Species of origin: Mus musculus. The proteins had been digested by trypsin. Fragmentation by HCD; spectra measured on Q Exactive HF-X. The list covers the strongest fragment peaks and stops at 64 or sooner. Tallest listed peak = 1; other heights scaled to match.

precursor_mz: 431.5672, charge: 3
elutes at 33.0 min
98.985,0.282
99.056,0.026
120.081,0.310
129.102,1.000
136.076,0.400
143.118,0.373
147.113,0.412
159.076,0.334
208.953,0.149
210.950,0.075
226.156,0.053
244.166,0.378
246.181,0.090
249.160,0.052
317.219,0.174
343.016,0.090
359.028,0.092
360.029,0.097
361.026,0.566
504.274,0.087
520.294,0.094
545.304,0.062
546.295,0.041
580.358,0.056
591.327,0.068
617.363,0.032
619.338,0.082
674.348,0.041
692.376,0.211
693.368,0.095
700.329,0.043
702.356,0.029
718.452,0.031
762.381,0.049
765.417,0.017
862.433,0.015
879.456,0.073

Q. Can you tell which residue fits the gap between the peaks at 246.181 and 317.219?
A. A gap of 71.038 fits alanine (A), residue mass 71.037.

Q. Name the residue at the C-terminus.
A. The residue is lysine (K).

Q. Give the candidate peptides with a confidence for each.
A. DAVKNGDYIAVK, probability 0.99

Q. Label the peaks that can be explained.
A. 129.102 [y1-H2O+], 147.113 [y1+], 136.076 [Y immonium], 159.076 [a2+], 317.219 [y3+], 246.181 [y2+], 879.456 [y8+], 545.304 [y10-NH3++], 700.329 [b7+], 765.417 [y7+], 862.433 [y8-NH3+]

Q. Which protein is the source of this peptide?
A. M-phase phosphoprotein 8 (Mphosph8, Q3TYA6), residues 570 to 581.

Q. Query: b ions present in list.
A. b7.

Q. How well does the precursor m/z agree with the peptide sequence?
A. Using the theoretical m/z of 431.5663, one obtains an error of +2.0 ppm.

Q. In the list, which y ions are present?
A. y1, y2, y3, y7 and y8.